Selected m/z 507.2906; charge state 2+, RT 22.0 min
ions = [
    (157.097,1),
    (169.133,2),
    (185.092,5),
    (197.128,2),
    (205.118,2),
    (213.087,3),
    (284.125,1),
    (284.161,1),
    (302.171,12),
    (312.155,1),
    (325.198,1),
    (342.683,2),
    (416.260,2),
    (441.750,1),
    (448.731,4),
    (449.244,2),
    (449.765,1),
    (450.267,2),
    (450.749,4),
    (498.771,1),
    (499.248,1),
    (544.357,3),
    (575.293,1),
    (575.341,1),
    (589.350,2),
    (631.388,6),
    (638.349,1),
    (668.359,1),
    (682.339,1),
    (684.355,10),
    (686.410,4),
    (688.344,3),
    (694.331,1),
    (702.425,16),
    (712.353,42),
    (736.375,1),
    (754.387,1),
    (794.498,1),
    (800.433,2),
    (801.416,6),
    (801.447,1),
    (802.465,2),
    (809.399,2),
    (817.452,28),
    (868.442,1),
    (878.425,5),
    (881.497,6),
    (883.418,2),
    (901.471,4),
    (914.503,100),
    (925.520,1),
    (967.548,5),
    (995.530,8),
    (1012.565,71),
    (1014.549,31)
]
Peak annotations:
  416.260 y3 +QRL
  544.357 y4 +K
  631.388 y5 +S
  702.425 y6 +A
  817.452 y7 +D
  914.503 y8 +P
  197.128 b2 +VP
  312.155 b3 +D
  800.433 y7-NH3
  449.244 y8-NH3++
  169.133 a2
  284.161 a3
  284.125 internal-PDA
  499.248 internal-PDASK
Top hit: VPDASKQRL
Match confidence: 99%
Formula: C43H76N14O14
Mass error: +0.1 ppm
Share of listed intensity explained: 39%
Backbone bonds with an ion: 6 of 8
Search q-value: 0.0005
Protein: PDZ and LIM domain protein 7 (PDLIM7, Q9NR12)
Residues: 140-148
Species: Homo sapiens
Measured neutral mass: 1012.567 Da
Order not shown by the fragments: Q7-L9

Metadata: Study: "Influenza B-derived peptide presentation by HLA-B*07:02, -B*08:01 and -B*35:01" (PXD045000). Sampled organism(s): Homo sapiens. Conditions of this sample: strain: C1R.B*07:02; material: B-lymphoblastoid cells; genotype: transfected with HLA-B*07:02; treatment: uninfected; extract: HLA class I peptides immunopurified with W6/32 antibody; fraction: pool 7. The experiment did not involve protease digestion of the sample. Measured on Q Exactive.